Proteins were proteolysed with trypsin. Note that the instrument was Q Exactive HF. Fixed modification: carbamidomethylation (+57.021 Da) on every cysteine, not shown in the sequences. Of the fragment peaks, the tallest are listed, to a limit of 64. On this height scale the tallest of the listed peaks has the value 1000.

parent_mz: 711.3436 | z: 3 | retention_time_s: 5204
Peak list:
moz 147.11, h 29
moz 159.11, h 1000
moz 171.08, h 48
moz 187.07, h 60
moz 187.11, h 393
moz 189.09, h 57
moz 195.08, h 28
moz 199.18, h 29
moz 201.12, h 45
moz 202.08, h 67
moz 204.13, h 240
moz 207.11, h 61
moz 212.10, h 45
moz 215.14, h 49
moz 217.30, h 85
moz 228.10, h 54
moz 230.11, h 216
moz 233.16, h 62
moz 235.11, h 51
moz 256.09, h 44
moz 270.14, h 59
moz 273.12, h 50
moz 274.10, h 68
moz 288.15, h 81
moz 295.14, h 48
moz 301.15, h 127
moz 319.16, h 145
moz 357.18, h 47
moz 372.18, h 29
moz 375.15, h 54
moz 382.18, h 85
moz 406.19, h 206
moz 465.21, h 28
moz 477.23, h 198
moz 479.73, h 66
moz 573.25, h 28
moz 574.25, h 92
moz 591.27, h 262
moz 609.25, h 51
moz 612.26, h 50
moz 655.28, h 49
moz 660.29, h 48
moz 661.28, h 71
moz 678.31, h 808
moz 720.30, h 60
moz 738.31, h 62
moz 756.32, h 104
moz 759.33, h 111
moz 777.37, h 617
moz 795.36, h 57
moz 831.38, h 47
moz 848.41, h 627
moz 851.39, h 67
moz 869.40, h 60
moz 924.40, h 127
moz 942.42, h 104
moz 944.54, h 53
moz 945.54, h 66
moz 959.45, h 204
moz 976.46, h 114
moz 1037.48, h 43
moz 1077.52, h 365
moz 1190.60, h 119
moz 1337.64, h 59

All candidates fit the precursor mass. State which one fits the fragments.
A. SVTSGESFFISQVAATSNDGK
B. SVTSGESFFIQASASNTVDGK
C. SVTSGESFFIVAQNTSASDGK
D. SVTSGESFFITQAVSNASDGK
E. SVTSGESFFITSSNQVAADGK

Candidate D. The b and y ion matches total 10 for A, 9 for B, 11 for C, 16 for D and 10 for E.

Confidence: confident, 99%
Identified fragments: 147.11 [y(1)]; 159.11 [a(2)]; 171.08 [internal TS-H2O]; 187.07 [internal GE]; 187.11 [b(2)]; 189.09 [internal TS]; 201.12 [internal VT]; 202.08 [internal SN]; 204.13 [y(2)]; 207.11 [internal SF-CO]; 215.14 [internal IT]; 230.11 [y(5)-H2O++]; 235.11 [internal SF]; 256.09 [internal SGE-H2O]; 270.14 [b(3)-H2O]; 273.12 [internal SNA]; 274.10 [internal SGE]; 288.15 [b(3)]; 295.14 [internal FF]; 301.15 [y(3)-H2O]; 319.16 [y(3)]; 357.18 [b(4)-H2O]; 372.18 [internal AVSN]; 375.15 [internal TSGE]; 382.18 [internal SFF]; 406.19 [y(4)]; 477.23 [y(5)]; 479.73 [y(10)-H2O++]; 574.25 [y(6)-NH3]; 591.27 [y(6)]; 661.28 [y(7)-NH3]; 678.31 [y(7)]; 777.37 [y(8)]; 795.36 [b(8)]; 831.38 [y(9)-NH3]; 848.41 [y(9)]; 924.40 [b(9)-H2O]; 942.42 [b(9)]; 959.45 [y(10)-NH3]; 976.46 [y(10)]; 1077.52 [y(11)]; 1190.60 [y(12)]; 1337.64 [b(13)-H2O]